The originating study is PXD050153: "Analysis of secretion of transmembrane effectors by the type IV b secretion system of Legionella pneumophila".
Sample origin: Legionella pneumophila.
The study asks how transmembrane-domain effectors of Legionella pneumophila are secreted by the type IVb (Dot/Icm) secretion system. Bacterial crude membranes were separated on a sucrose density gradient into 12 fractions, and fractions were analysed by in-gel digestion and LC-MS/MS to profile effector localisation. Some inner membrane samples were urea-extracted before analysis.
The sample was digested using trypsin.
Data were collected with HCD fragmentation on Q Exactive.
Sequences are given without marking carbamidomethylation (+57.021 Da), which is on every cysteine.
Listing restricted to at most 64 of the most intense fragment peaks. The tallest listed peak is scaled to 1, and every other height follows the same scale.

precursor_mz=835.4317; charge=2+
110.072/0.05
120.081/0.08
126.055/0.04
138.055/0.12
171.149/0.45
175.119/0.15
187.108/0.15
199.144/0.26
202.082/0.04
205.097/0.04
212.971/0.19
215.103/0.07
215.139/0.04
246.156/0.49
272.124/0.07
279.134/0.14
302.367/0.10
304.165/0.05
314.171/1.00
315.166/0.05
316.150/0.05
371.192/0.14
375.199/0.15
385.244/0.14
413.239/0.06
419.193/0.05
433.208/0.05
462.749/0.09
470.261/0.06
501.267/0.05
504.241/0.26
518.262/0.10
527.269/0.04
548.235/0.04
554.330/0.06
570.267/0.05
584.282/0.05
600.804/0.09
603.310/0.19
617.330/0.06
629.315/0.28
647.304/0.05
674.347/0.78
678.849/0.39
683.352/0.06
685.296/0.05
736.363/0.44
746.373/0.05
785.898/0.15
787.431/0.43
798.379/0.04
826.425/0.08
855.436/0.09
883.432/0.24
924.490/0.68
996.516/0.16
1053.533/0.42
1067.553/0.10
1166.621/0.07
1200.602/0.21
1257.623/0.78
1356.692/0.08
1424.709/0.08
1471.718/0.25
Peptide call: VVDVGFEHIAVEEAR
Assignment confidence: very high
PTMs: none
Molecular formula: C74H116N20O24
Calculated monoisotopic mass: 1668.8471 Da
Backbone bonds with an ion: 14 of 14
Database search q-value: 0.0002
Organism: Legionella pneumophila
Residues the ladder does not order: none
Explained peaks: 175.119 [y1], 246.156 [y2], 375.199 [y3], 504.241 [y4], 603.310 [y5], 674.347 [y6], 787.431 [y7], 924.490 [y8], 462.749 [y8++], 1053.533 [y9], 527.269 [y9++], 1200.602 [y10], 600.804 [y10++], 1257.623 [y11], 629.315 [y11++], 1356.692 [y12], 678.849 [y12++], 1471.718 [y13], 736.363 [y13++], 785.898 [y14++], 199.144 [b2], 314.171 [b3], 413.239 [b4], 470.261 [b5], 617.330 [b6], 746.373 [b7], 883.432 [b8], 996.516 [b9], 1067.553 [b10], 1166.621 [b11], 1424.709 [b13], 518.262 [y9-H2O++], 171.149 [a2], 385.244 [a4], 855.436 [a8], 826.425 [p-H2O++], 187.108 [VD-CO internal], 205.097 [GF internal], 215.103 [VD internal], 272.124 [DVG internal], 304.165 [VGF internal], 371.192 [VDVG internal], 419.193 [DVGF internal], 433.208 [VGFE internal], 110.072 [immonium H], 120.081 [immonium F]